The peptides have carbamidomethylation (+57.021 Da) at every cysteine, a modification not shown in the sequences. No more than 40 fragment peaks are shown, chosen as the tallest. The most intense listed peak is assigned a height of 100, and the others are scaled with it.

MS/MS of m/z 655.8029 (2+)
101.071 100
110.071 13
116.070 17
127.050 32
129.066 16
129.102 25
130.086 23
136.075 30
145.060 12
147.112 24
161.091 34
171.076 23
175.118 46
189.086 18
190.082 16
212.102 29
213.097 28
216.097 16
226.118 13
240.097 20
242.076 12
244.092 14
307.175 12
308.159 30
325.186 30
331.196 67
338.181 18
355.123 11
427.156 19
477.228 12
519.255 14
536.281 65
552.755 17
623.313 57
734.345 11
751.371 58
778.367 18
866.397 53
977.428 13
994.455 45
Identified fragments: 101.071 immonium Q, 536.281 y4, 751.371 y6, 623.313 y5, 866.397 y7, 175.118 y1, 994.455 y8, 161.091 a2, 136.075 immonium Y, 171.076 b2-H2O, 189.086 b2, 338.181 y2, 552.755 y9-H2O^2+, 216.097 internal SQ, 244.092 internal QD, 519.255 y4-NH3, 977.428 y8-NH3, 734.345 y6-NH3
Interpretation: TSQQDQSPTYR
Match confidence: confident, 99%
Molecular formula: C53H83N17O22; Calculated mass: 1309.5899 Da; Precursor error: +1.1 ppm; Backbone bonds with an ion: 8 of 10; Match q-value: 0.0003; Specificity: one end was not made by the enzyme; Stretches of unproven order: T1-S2, P8-T9

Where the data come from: Sample: Rattus norvegicus. Sample conditions: method: nanoLC-MS/MS, data-dependent acquisition, label-free. Proteolysis: trypsin.